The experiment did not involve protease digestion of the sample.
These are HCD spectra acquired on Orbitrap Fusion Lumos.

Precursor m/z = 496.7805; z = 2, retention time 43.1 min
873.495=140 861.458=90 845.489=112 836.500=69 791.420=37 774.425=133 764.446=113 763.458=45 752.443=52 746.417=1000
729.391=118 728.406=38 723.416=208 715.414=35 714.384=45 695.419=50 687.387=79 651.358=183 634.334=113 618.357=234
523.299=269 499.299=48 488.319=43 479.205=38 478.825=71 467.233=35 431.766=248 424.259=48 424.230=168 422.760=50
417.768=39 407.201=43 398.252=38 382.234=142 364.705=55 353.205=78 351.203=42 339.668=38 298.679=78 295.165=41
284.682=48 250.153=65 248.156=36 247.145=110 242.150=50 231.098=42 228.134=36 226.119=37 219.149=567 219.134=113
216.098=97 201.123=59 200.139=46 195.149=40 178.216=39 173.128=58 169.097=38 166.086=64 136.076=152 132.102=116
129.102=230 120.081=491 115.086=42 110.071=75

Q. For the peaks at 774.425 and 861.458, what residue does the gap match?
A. Observed 87.033, residue mass 87.032, matched to serine (S).

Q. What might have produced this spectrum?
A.
#1 FVQTRAASI (confidence 0.99)

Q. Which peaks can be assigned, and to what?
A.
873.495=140 [?] 861.458=90 [b(8)] 845.489=112 [y(8)] 836.500=69 [?] 791.420=37 [?] 774.425=133 [b(7)] 764.446=113 [?] 763.458=45 [?] 752.443=52 [?] 746.417=1000 [y(7)]
729.391=118 [y(7)-NH3] 728.406=38 [y(7)-H2O] 723.416=208 [?] 715.414=35 [?] 714.384=45 [?] 695.419=50 [?] 687.387=79 [?] 651.358=183 [?] 634.334=113 [?] 618.357=234 [y(6)]
523.299=269 [?] 499.299=48 [y(5)-H2O] 488.319=43 [?] 479.205=38 [?] 478.825=71 [?] 467.233=35 [?] 431.766=248 [?] 424.259=48 [?] 424.230=168 [?] 422.760=50 [?]
417.768=39 [?] 407.201=43 [?] 398.252=38 [?] 382.234=142 [?] 364.705=55 [y(7)-H2O 2+] 353.205=78 [?] 351.203=42 [?] 339.668=38 [?] 298.679=78 [?] 295.165=41 [?]
284.682=48 [?] 250.153=65 [y(5)-H2O 2+] 248.156=36 [?] 247.145=110 [b(2)] 242.150=50 [?] 231.098=42 [?] 228.134=36 [internal VQ] 226.119=37 [?] 219.149=567 [a(2)] 219.134=113 [y(2)]
216.098=97 [?] 201.123=59 [y(2)-H2O] 200.139=46 [internal VQ-CO] 195.149=40 [?] 178.216=39 [?] 173.128=58 [?] 169.097=38 [?] 166.086=64 [?] 136.076=152 [?] 132.102=116 [y(1)]
129.102=230 [?] 120.081=491 [immonium F] 115.086=42 [?] 110.071=75 [?]